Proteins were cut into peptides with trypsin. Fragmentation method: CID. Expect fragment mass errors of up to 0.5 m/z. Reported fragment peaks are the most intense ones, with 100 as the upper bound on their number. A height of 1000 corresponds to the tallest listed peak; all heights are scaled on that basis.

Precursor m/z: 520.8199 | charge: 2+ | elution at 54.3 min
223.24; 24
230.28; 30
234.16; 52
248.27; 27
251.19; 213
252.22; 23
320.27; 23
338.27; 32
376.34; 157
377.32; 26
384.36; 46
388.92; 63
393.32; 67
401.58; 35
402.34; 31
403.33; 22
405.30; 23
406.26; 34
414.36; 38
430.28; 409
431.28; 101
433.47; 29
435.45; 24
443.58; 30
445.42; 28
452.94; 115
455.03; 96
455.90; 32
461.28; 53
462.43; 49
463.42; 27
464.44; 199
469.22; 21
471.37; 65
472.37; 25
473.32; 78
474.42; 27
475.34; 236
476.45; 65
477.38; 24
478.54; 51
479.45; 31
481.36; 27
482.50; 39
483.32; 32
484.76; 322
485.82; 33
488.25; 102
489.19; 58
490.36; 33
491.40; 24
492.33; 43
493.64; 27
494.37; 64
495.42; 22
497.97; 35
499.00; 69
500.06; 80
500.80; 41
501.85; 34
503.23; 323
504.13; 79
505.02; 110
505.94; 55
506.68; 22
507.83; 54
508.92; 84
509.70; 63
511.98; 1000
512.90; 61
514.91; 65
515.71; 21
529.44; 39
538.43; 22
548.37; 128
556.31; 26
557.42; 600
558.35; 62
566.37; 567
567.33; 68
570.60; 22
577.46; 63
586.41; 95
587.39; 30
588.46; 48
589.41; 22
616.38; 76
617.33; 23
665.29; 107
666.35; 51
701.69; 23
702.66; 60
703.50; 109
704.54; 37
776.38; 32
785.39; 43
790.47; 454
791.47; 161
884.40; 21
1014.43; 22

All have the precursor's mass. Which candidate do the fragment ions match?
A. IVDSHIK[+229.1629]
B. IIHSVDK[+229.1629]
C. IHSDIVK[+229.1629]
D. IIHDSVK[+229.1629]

C
The b and y ions that match come to 5 for A, 4 for B, 11 for C and 6 for D.

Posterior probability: 99%
Fragment ions:
  223.24 a2
  251.19 b2
  320.27 b3-18
  338.27 b3
  376.34 y1
  377.32 y1+i
  464.44 y6^2
  475.34 y2
  476.45 y2+i
  511.98 parent-18^2
  548.37 b5-18
  566.37 b5
  567.33 b5+i
  588.46 y3
  589.41 y3+i
  665.29 b6
  666.35 b6+i
  703.50 y4
  704.54 y4+i
  790.47 y5
  791.47 y5+i